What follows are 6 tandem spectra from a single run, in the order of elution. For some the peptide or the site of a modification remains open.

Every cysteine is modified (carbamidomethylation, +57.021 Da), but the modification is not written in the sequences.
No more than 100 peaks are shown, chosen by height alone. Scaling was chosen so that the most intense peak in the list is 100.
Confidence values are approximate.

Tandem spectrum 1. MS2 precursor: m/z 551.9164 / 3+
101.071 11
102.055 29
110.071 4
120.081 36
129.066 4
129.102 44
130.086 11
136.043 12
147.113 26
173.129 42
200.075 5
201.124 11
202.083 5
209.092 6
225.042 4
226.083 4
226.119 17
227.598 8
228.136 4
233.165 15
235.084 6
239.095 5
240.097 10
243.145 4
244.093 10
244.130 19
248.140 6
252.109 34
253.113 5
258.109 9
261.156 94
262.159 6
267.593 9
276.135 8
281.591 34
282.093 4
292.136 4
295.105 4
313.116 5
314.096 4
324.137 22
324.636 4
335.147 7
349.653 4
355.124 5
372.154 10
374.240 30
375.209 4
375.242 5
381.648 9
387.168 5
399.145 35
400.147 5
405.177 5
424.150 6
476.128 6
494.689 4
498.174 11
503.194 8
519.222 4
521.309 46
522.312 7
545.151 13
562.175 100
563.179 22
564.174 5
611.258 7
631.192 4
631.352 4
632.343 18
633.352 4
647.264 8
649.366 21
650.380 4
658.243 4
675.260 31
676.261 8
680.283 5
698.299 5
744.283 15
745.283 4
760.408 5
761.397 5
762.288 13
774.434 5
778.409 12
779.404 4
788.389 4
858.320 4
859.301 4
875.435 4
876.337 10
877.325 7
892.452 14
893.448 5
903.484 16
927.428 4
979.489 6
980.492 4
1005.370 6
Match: NHM[Oxidation]M[Dioxidation]LSNEQFINK
Probability correct: 0.90
Intensity explained: 81% | Cleavages seen: 11 of 12 | Precursor neutral mass: 1652.727 Da | Residues whose order the peaks leave open: N1-H2
What each peak is: 101.071 -> imm Q; 102.055 -> imm E; 110.071 -> imm H; 120.081 -> imm F; 129.102 -> y_1-18; 130.086 -> y_1-17; 147.113 -> y_1; 173.129 -> int LS-28; 200.075 -> b_3^2; 201.124 -> int LS; 202.083 -> int SN; 226.083 -> int NE-18; 228.136 -> int IN; 235.084 -> b_2-17; 240.097 -> int EQ-18; 243.145 -> y_2-18; 244.093 -> int NE; 244.130 -> y_2-17; 248.140 -> int QF-28; 252.109 -> b_2; 253.113 -> b_2 iso1; 258.109 -> int EQ; 261.156 -> y_2; 262.159 -> y_2 iso1; 276.135 -> int QF; 281.591 -> b_4^2; 282.093 -> b_4^2 iso1; 335.147 -> b_3-64; 372.154 -> int NEQ; 374.240 -> y_3; 375.242 -> y_3 iso1; 381.648 -> b_6^2; 387.168 -> int EQF-18; 399.145 -> b_3; 400.147 -> b_3 iso1; 405.177 -> int EQF; 498.174 -> b_4-64; 503.194 -> b_8^2; 519.222 -> int NEQF; 521.309 -> y_4; 522.312 -> y_4 iso1; 545.151 -> b_4-17; 562.175 -> b_4; 563.179 -> b_4 iso1; 611.258 -> b_5-64; 632.343 -> y_5-17; 633.352 -> y_5-17 iso1; 647.264 -> a_5; 649.366 -> y_5; 675.260 -> b_5; 676.261 -> b_5 iso1; 744.283 -> b_6-18; 745.283 -> b_6-18 iso1; 762.288 -> b_6; 778.409 -> y_6; 858.320 -> b_7-18; 859.301 -> b_7-17; 875.435 -> y_7-17; 876.337 -> b_7; 892.452 -> y_7; 893.448 -> y_7 iso1; 979.489 -> y_8; 980.492 -> y_8 iso1; 1005.370 -> b_8

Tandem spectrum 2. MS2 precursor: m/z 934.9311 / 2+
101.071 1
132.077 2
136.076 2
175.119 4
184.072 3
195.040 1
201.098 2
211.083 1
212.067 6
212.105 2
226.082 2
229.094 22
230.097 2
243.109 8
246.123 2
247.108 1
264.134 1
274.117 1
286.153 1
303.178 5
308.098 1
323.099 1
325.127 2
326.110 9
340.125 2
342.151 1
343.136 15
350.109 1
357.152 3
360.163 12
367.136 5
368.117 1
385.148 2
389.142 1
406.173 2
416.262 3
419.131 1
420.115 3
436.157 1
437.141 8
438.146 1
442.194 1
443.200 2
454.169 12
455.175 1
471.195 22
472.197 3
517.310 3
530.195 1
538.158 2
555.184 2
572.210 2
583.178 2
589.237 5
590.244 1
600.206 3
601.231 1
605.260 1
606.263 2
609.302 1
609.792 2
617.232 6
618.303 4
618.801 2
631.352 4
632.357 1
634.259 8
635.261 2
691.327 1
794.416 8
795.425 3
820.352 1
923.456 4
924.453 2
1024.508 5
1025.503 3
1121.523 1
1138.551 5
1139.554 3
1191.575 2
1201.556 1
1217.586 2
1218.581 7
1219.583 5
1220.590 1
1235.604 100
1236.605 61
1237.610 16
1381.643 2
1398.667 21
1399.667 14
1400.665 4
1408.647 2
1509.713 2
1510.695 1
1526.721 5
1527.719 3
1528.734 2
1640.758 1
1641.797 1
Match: NNNQYPNTEYNTIQR
Probability correct: 0.99
Intensity explained: 84% | Cleavages seen: 13 of 14 | Precursor neutral mass: 1867.848 Da | Residues whose order the peaks leave open: none
What each peak is: 101.071 -> imm Q; 136.076 -> imm Y; 175.119 -> y_1; 201.098 -> a_2; 211.083 -> b_2-18; 212.067 -> b_2-17; 212.105 -> int PN; 229.094 -> b_2; 230.097 -> b_2 iso1; 243.109 -> int NQ; 286.153 -> y_2-17; 303.178 -> y_2; 325.127 -> b_3-18; 326.110 -> b_3-17; 343.136 -> b_3; 357.152 -> int NNQ; 406.173 -> int NQY; 416.262 -> y_3; 442.194 -> int PNTE; 443.200 -> a_4; 454.169 -> b_4-17; 455.175 -> b_4-17 iso1; 471.195 -> b_4; 472.197 -> b_4 iso1; 517.310 -> y_4; 605.260 -> int PNTEY; 606.263 -> a_5; 609.302 -> y_10-18^2; 609.792 -> y_10-17^2; 617.232 -> b_5-17; 618.303 -> y_10^2; 618.801 -> y_10^2 iso1; 631.352 -> y_5; 632.357 -> y_5 iso1; 634.259 -> b_5; 635.261 -> b_5 iso1; 691.327 -> y_11-17^2; 794.416 -> y_6; 795.425 -> y_6 iso1; 923.456 -> y_7; 924.453 -> y_7 iso1; 1024.508 -> y_8; 1025.503 -> y_8 iso1; 1121.523 -> y_9-17; 1138.551 -> y_9; 1139.554 -> y_9 iso1; 1217.586 -> y_10-18; 1218.581 -> y_10-17; 1219.583 -> y_10-17 iso1; 1220.590 -> y_10-17 iso2; 1235.604 -> y_10; 1236.605 -> y_10 iso1; 1237.610 -> y_10 iso2; 1381.643 -> y_11-17; 1398.667 -> y_11; 1399.667 -> y_11 iso1; 1400.665 -> y_11 iso2; 1526.721 -> y_12; 1527.719 -> y_12 iso1; 1528.734 -> y_12 iso2; 1640.758 -> y_13

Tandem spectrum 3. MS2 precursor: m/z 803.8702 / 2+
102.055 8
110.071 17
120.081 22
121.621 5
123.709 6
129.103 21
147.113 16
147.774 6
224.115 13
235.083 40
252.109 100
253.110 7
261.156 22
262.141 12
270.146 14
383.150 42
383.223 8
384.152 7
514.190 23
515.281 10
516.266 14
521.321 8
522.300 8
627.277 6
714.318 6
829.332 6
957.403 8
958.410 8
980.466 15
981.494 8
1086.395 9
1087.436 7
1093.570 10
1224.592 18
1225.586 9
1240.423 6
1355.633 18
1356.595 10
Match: NHMMLSNEQFIN[Deamidated]K
Probability correct: 0.60
Runners-up: NHMMLSN[Deamidated]EQFINK 0.25; NHMMLSNEQ[Deamidated]FINK 0.15
The fragments leave the site open.
Precursor neutral mass: 1605.726 Da
What each peak is (first sequence): 102.055 -> imm E; 110.071 -> imm H; 120.081 -> imm F; 129.103 -> y_1-18; 147.113 -> y_1; 224.115 -> a_2; 235.083 -> b_2-17; 252.109 -> b_2; 262.141 -> y_2; 383.150 -> b_3; 384.152 -> b_3 iso1; 514.190 -> b_4; 522.300 -> y_4; 627.277 -> b_5; 714.318 -> b_6; 957.403 -> b_8; 958.410 -> b_8 iso1; 980.466 -> y_8; 1093.570 -> y_9; 1224.592 -> y_10; 1225.586 -> y_10 iso1; 1355.633 -> y_11

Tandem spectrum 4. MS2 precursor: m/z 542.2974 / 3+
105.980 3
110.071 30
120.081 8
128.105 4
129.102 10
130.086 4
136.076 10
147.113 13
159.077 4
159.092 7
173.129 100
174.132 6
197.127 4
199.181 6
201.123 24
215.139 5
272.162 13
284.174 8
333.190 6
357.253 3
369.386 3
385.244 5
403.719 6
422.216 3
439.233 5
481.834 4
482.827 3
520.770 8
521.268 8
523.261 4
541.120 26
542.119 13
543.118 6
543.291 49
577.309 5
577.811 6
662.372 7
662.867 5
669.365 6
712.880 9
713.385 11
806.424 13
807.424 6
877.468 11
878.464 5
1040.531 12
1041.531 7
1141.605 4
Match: SLTGLIYAHTANVHK
Probability correct: 0.99
Intensity explained: 70% | Cleavages seen: 9 of 14 | Precursor neutral mass: 1623.870 Da | Residues whose order the peaks leave open: S1-L2, G4-L5, T10-V13
What each peak is: 110.071 -> imm H; 129.102 -> y_1-18; 130.086 -> y_1-17; 136.076 -> imm Y; 147.113 -> y_1; 159.077 -> int TG; 173.129 -> a_2; 174.132 -> a_2 iso1; 197.127 -> int LT-18; 201.123 -> b_2; 215.139 -> int LT; 272.162 -> int LTG; 284.174 -> y_2; 385.244 -> int LTGL; 403.719 -> y_7^2; 422.216 -> int ANVH; 439.233 -> y_8^2; 520.770 -> y_9^2; 521.268 -> y_9^2 iso1; 577.309 -> y_10^2; 577.811 -> y_10^2 iso1; 662.372 -> y_12^2; 669.365 -> y_6; 712.880 -> y_13^2; 713.385 -> y_13^2 iso1; 806.424 -> y_7; 807.424 -> y_7 iso1; 877.468 -> y_8; 878.464 -> y_8 iso1; 1040.531 -> y_9; 1041.531 -> y_9 iso1

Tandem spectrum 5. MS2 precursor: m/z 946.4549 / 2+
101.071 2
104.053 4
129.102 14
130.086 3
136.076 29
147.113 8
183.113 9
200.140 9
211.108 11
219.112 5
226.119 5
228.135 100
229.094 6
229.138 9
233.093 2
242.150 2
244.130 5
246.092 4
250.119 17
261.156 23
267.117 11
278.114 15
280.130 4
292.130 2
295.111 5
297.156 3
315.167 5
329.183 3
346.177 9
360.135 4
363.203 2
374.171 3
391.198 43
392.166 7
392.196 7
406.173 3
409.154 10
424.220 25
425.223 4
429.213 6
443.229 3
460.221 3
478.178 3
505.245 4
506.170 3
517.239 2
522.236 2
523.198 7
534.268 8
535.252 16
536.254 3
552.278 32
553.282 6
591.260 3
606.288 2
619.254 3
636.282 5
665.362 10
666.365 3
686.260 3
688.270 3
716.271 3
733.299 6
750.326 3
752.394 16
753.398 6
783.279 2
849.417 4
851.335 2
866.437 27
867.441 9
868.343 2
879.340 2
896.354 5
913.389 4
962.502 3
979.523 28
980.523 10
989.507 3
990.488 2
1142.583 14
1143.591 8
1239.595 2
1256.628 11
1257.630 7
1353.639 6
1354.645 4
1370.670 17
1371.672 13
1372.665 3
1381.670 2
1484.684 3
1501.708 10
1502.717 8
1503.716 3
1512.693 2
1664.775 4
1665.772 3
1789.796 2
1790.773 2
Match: INYMNNYLNSIQYNK
Probability correct: 0.99
Intensity explained: 88% | Cleavages seen: 13 of 14 | Precursor neutral mass: 1890.895 Da | Residues whose order the peaks leave open: I1-N2
What each peak is: 101.071 -> imm Q; 104.053 -> imm M; 129.102 -> y_1-18; 130.086 -> y_1-17; 136.076 -> imm Y; 147.113 -> y_1; 200.140 -> a_2; 211.108 -> b_2-17; 228.135 -> b_2; 229.094 -> int NN; 229.138 -> b_2 iso1; 242.150 -> int IQ; 244.130 -> y_2-17; 246.092 -> int MN; 250.119 -> int NY-28; 261.156 -> y_2; 267.117 -> int YM-28; 278.114 -> int NY; 292.130 -> int QY; 295.111 -> int YM; 297.156 -> int LNS-18; 315.167 -> int LNS; 329.183 -> int SIQ; 360.135 -> int MNN; 363.203 -> a_3; 374.171 -> b_3-17; 391.198 -> b_3; 406.173 -> int QYN; 409.154 -> int NYM; 424.220 -> y_3; 425.223 -> y_3 iso1; 443.229 -> int NSIQ; 505.245 -> int NNYL; 522.236 -> b_4; 523.198 -> int NYMN; 534.268 -> y_4-18; 535.252 -> y_4-17; 536.254 -> y_4-17 iso1; 552.278 -> y_4; 553.282 -> y_4 iso1; 619.254 -> b_5-17; 636.282 -> b_5; 665.362 -> y_5; 666.365 -> y_5 iso1; 733.299 -> b_6-17; 750.326 -> b_6; 752.394 -> y_6; 753.398 -> y_6 iso1; 849.417 -> y_7-17; 866.437 -> y_7; 867.441 -> y_7 iso1; 896.354 -> b_7-17; 913.389 -> b_7; 962.502 -> y_8-17; 979.523 -> y_8; 980.523 -> y_8 iso1; 1142.583 -> y_9; 1143.591 -> y_9 iso1; 1239.595 -> y_10-17; 1256.628 -> y_10; 1257.630 -> y_10 iso1; 1353.639 -> y_11-17; 1354.645 -> y_11-17 iso1; 1370.670 -> y_11; 1371.672 -> y_11 iso1; 1372.665 -> y_11 iso2; 1484.684 -> y_12-17; 1501.708 -> y_12; 1502.717 -> y_12 iso1; 1503.716 -> y_12 iso2; 1664.775 -> y_13; 1665.772 -> y_13 iso1

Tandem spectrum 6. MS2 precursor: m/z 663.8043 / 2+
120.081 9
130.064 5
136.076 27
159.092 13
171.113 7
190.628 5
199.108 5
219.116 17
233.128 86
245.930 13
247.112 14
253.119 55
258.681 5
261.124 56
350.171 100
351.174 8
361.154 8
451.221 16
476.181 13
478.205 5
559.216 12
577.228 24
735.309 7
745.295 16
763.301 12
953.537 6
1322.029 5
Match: M[Oxidation]VNDTWITPYA
Probability correct: 0.99
Intensity explained: 90% | Cleavages seen: 8 of 10 | Precursor neutral mass: 1325.594 Da | Residues whose order the peaks leave open: M1-V2, Y10-A11
What each peak is: 136.076 -> imm Y; 159.092 -> imm W; 171.113 -> int TP-28; 199.108 -> int TP; 219.116 -> a_2; 233.128 -> int PY-28; 247.112 -> b_2; 253.119 -> y_2; 261.124 -> int PY; 350.171 -> y_3; 351.174 -> y_3 iso1; 361.154 -> b_3; 451.221 -> y_4; 476.181 -> b_4; 559.216 -> b_5-18; 577.228 -> b_5; 735.309 -> a_6; 745.295 -> b_6-18; 763.301 -> b_6

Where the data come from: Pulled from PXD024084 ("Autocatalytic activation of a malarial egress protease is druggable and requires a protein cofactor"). Species of origin: Plasmodium falciparum 3D7. Sample conditions: material: schizonts (in human erythrocytes); extract: anti-HA immunoprecipitate, SDS-PAGE gel band; fraction: gel band I. Protease used: trypsin. Note that the data were acquired on Orbitrap Fusion Lumos with HCD fragmentation.